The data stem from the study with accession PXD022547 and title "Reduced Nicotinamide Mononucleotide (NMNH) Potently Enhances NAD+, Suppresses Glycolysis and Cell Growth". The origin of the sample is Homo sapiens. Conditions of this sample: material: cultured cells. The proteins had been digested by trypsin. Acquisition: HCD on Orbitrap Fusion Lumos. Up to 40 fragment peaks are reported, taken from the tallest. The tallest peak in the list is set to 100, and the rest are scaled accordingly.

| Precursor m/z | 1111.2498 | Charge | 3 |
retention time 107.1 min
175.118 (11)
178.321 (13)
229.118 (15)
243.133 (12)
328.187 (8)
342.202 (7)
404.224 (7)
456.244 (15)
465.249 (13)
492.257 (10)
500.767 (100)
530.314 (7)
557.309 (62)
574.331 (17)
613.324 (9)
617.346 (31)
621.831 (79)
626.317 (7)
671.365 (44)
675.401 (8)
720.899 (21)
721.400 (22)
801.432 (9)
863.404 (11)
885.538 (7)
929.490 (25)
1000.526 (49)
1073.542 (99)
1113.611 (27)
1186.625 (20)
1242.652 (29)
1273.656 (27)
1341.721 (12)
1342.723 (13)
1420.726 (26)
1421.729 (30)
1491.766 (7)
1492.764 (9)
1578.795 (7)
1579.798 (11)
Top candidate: (+229.16)-VSNSPSQAIEVVELASAFSLPIC(+57.02)EGLTQR (confidence 99%)
Modified residues: a TMT 6/10/11-plex tag on the N-terminus and carbamidomethylation on C23; Chemical formula: C142[13C]4H240N37[15N]O48S; Share of listed intensity explained: 64%; Bond coverage: 18 of 28; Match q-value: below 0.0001; Order taken from the database: V1-N3, P5-S6, V12-A15, P21-I22, C23-E24, G25-L26, T27-Q28
What each peak is: 1073.54 -> y9; 557.31 -> y5-NH3; 1000.53 -> b8; 617.35 -> b4; 1421.73 -> y12+i; 1242.65 -> b10; 1113.61 -> b9; 1273.66 -> y11; 1420.73 -> y12; 929.49 -> b7; 1186.63 -> y10; 574.33 -> y5; 229.12 -> int(EV); 1342.72 -> b11+i; 1341.72 -> b11; 243.13 -> int(IE); 1579.80 -> y14+i; 863.40 -> y7; 175.12 -> y1; 1492.76 -> y13+i; 801.43 -> b6; 328.19 -> int(EVV); 530.31 -> b3; 404.22 -> y3; 1578.80 -> y14; 626.32 -> int(PSQAIE); 342.20 -> int(IEV); 1491.77 -> y13